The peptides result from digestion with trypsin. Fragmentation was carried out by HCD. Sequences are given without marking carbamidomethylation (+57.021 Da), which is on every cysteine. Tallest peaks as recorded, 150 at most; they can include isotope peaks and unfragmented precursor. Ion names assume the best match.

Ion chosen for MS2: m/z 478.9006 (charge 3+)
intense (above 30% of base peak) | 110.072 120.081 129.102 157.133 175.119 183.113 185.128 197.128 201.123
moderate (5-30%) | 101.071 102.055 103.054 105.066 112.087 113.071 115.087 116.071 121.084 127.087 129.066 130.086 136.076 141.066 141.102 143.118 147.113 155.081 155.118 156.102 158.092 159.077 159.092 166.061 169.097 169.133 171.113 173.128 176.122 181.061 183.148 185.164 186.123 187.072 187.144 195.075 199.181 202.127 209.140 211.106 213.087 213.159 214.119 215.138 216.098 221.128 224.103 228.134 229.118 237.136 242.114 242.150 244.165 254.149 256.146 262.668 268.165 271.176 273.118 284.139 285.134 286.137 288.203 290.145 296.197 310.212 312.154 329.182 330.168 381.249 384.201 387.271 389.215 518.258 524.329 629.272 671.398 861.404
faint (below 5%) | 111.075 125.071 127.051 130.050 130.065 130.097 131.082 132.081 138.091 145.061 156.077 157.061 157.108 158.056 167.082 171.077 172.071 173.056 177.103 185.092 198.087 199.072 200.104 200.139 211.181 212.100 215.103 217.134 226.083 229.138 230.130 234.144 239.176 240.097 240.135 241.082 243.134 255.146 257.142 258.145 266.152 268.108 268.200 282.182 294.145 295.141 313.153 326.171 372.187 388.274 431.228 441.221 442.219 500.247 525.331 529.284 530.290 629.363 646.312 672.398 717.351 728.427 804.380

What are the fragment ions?
- 175.119: y1
- 290.145: y2
- 389.215: y3
- 518.258: y4
- 646.312: y5
- 717.351: y6
- 804.380: y7
- 861.404: y8
- 229.118: b2
- 330.168: b3
- 157.108: y1-18
- 158.092: y1-17
- 273.118: y2-17
- 372.187: y3-17
- 500.247: y4-18
- 211.106: b2-18
- 312.154: b3-18
- 201.123: a2
- 198.087: internal GSA-18
- 216.098: internal GSA
- 224.103: internal PGS-18
- 242.114: internal PGS
- 313.153: internal PGSA
- 101.071: imm(Q)
- 102.055: imm(E)
- 112.087: imm(R-17)
- 120.081: imm(F)
- 121.084: imm(F) M+1
- 176.122: y1 M+1
- 202.127: a2 M+1

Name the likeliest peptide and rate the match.
DLTFPGSAQEVDR (99%)